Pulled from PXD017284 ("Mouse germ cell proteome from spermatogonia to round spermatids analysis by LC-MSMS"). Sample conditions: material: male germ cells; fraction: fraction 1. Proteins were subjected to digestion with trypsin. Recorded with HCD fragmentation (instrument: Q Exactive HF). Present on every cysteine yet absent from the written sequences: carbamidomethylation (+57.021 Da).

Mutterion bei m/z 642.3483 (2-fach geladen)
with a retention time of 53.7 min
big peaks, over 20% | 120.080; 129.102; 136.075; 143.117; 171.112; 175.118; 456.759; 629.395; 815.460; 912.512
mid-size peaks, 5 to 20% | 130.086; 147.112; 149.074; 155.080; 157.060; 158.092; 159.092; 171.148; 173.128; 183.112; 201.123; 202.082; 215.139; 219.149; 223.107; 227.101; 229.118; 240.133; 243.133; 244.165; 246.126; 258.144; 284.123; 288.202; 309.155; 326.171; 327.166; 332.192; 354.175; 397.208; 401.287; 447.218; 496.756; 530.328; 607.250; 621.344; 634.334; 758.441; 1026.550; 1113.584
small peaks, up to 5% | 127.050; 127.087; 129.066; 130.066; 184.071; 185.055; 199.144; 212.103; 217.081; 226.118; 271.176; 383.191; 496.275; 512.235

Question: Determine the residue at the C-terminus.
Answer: Arginine, symbol R.

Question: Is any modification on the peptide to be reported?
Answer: Negative.

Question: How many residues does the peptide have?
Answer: Residue count: 12.

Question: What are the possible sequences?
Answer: GLSNPGEVEILR - 99%

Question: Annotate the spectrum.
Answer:
ion	m/z
y8	912.512
a2	143.117
y8++	456.759
y1	175.118
y7	815.460
b2	171.112
y5	629.395
b3-H2O	240.133
int LS	201.123
y4	530.328
b3	258.144
int PGE	284.123
y10	1113.584
y6	758.441
int LS-CO	173.128
int PG	155.080
y9	1026.550
y3	401.287
int SN	202.082
y2	288.202
int LS-H2O	183.112
int EI-CO	215.139
y1-NH3	158.092
int EI	243.133
b4-H2O	354.175
int EV	229.118
int PGEV	383.191
y2-NH3	271.176
int NP	212.103
int SN-H2O	184.071
int PG-CO	127.087
int PGEVE	512.235

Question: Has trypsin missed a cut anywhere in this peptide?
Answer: Zero.

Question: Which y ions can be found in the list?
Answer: y1, y2, y3, y4, y5, y6, y7, y8, y9 and y10.